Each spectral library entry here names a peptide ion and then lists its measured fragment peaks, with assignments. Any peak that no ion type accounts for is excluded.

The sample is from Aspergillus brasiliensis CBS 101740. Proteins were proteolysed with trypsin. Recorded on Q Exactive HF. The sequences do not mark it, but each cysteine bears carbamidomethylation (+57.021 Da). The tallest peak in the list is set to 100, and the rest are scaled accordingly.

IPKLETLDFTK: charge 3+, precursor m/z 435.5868
120.081 [24] (Imm-F)
129.102 [100] (y1-H2O)
130.086 [9] (y1-NH3)
147.112 [18] (y1)
215.139 [4] (internal-TL)
226.155 [38] (internal-PK)
230.150 [4] (y2-H2O)
248.160 [18] (y2)
263.103 [4] (internal-DF)
339.239 [15] (b3)
395.230 [29] (y3)
492.248 [4] (y4-H2O)
510.254 [23] (y4)
547.813 [18] (y9²⁺)
596.335 [24] (y10²⁺)
623.342 [10] (y5)
724.384 [15] (y6)
835.415 [6] (y7-H2O)
853.423 [20] (y7)
966.511 [48] (y8)
1094.600 [11] (y9)
Match confidence: 99%

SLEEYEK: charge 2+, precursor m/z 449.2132
84.045 [3] (Imm-E-H2O)
84.081 [6] (Imm-K-NH3)
86.097 [32] (Imm-L/I)
102.055 [4] (Imm-E)
129.102 [10] (y1-H2O)
130.086 [5] (y1-NH3)
136.076 [17] (Imm-Y)
147.113 [12] (y1)
173.128 [100] (a2)
201.122 [12] (b2)
258.145 [6] (y2-H2O)
259.091 [5] (internal-EE)
265.117 [4] (internal-EY-CO)
276.154 [6] (y2)
293.114 [3] (internal-EY)
422.153 [3] (internal-EEY)
439.216 [8] (y3)
568.257 [4] (y4)
679.280 [7] (y5-H2O)
697.302 [16] (y5)
Match confidence: 99%

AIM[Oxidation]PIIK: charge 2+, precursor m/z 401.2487
70.066 [3] (Imm-P)
84.081 [5] (Imm-K-NH3)
86.097 [68] (Imm-L/I)
129.102 [12] (y1-H2O)
130.086 [5] (y1-NH3)
147.112 [16] (y1)
157.133 [100] (a2)
183.148 [8] (internal-PI-CO)
185.128 [24] (b2)
211.144 [15] (internal-PI)
245.095 [8] (internal-M[Oxidation]P)
260.197 [17] (y2)
261.126 [3] (internal-IM[Oxidation])
268.165 [2] (b3-CH4SO)
324.227 [5] (internal-PII)
332.163 [6] (b3)
358.178 [14] (internal-IM[Oxidation]P)
365.728 [3] (y6²⁺)
369.250 [4] (precursor-CH4SO²⁺)
373.280 [4] (y3)
470.332 [26] (y4)
471.260 [5] (internal-IM[Oxidation]PI)
553.371 [13] (y5-CH4SO)
617.368 [14] (y5)
Match confidence: 99%